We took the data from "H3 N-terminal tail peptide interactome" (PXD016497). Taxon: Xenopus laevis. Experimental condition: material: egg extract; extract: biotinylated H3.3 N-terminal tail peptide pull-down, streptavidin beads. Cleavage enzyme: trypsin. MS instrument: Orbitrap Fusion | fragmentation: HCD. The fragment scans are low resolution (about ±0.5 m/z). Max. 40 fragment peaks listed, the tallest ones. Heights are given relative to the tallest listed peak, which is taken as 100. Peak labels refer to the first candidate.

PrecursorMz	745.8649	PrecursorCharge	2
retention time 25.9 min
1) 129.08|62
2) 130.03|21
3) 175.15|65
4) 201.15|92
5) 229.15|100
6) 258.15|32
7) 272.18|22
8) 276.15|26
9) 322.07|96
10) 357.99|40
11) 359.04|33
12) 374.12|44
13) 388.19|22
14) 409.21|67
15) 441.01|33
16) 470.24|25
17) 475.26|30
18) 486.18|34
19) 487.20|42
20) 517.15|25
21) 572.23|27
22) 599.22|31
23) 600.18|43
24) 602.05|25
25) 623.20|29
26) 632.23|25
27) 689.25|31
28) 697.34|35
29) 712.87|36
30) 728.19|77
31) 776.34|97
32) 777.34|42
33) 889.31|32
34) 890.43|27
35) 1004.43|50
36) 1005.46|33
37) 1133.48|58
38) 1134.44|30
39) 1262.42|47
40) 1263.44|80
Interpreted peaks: 276.15 y2 +EK | 517.15 y4 +LK | 632.23 y5 +D | 689.25 y6 +G | 776.34 y7 +S | 889.31 y8 +I | 1004.43 y9 +D | 1133.48 y10 +E | 1262.42 y11 +E | 229.15 b2 +VE | 357.99 b3 +E | 487.20 b4 +E | 602.05 b5 +D | 129.08 y1-H2O | 201.15 a2 | 623.20 y11-H2O 2+ or y11-NH3 2+ | 777.34 y7 13C | 1005.46 y9 13C | 1134.44 y10 13C
Suggested sequence: VEEEDISGDLKEK 99%
Mods: none
Molecular formula: C62H103N15O27
Theoretical neutral mass: 1489.7148 Da
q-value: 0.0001
Precursor neutral mass: 1489.715 Da